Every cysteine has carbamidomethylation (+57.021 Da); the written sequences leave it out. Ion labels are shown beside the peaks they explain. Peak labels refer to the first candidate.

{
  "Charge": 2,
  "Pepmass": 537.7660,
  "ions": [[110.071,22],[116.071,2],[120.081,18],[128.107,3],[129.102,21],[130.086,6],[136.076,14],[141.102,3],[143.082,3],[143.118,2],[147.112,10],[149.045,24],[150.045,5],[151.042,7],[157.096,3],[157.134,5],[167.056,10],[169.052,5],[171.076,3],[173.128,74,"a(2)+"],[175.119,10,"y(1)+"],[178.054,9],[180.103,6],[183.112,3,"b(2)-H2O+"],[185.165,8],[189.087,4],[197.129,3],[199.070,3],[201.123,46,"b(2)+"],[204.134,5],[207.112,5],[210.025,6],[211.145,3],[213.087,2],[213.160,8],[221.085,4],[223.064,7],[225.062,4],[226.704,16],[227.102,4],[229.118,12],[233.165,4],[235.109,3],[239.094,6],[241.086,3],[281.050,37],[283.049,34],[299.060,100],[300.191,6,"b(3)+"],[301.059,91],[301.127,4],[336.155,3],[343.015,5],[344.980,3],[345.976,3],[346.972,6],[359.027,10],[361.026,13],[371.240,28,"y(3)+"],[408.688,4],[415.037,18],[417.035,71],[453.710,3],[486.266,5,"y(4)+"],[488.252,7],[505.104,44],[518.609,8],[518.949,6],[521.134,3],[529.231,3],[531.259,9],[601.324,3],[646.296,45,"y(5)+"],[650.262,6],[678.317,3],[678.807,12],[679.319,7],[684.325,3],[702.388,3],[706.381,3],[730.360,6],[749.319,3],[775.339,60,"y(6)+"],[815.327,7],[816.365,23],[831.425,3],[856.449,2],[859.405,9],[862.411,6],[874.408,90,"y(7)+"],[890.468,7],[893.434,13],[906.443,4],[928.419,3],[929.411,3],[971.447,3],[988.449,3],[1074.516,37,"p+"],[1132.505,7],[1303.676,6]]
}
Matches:
  SIVECDPVR 0.99
Modified residues: only the fixed ones
Calculated mass: 1073.5175 Da
Precursor error: -0.1 ppm
Cleavages seen: 6 of 8
Precursor neutral mass: 1073.517 Da

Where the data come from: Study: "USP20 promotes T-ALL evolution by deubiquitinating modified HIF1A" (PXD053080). Organism(s): Homo sapiens. Experimental condition: material: cell lysate immunoprecipitate; genotype: USP20-Flag overexpression; treatment: anti-Flag (USP20-Flag) pull-down. The digesting enzyme was trypsin. Source instrument: Orbitrap Exploris 480. Note that fragments of known charge are reported as if singly charged.